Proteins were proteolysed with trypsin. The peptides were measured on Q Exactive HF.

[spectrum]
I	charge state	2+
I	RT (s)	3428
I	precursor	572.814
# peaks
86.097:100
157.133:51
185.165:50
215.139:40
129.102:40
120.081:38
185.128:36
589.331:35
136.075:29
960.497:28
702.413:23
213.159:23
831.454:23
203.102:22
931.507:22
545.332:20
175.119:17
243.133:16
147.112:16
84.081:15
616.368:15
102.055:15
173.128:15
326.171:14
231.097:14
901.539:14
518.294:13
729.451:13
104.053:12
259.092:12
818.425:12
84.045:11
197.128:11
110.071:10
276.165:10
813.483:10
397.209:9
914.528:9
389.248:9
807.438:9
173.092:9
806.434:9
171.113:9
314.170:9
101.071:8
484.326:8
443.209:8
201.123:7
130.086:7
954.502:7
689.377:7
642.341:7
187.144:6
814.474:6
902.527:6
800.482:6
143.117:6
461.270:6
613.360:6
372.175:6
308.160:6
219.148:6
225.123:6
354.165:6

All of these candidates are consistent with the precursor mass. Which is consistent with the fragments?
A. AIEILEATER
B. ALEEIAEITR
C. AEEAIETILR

Answer: B
For the b and y ions, the match counts are 5 for A, 11 for B and 1 for C.

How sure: near certain
Labelled peaks: 84.045 = imm E-18; 86.097 = imm L/I; 102.055 = imm E; 157.133 = a2; 175.119 = y1; 185.128 = b2; 276.165 = y2; 314.170 = b3; 354.165 = internal-LEE-18; 372.175 = internal-LEE; 389.248 = y3; 443.209 = b4; 518.294 = y4; 589.331 = y5; 702.413 = y6; 831.454 = y7; 960.497 = y8